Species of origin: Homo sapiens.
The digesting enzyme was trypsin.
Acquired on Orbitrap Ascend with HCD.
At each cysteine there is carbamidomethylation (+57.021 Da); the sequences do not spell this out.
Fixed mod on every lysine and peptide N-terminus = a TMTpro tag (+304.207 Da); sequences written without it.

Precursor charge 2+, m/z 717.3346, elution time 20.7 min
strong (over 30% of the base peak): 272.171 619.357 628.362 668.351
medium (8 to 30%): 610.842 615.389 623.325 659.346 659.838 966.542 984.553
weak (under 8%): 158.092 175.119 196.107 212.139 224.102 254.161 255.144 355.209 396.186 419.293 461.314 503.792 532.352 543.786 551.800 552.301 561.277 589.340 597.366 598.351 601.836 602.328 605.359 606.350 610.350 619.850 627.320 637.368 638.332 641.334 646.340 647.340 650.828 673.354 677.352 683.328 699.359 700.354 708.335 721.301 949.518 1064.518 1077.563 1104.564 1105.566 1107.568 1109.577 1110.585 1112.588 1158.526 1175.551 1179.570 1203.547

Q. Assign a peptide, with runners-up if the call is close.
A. RAT(+79.97)PNGT(+79.97)PR, probability 0.99

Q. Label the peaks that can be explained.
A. y1 175.119; y2 272.171; y6 721.301; b1 461.314; b2 532.352; y1-NH3 158.092; y2-H2O 254.161; y2-NH3 255.144; y3-H3PO4 355.209; y6-H3PO4 623.325; b3-H3PO4 615.389; b7-H3PO4 1064.518; precursor-H3PO4^2+ 668.351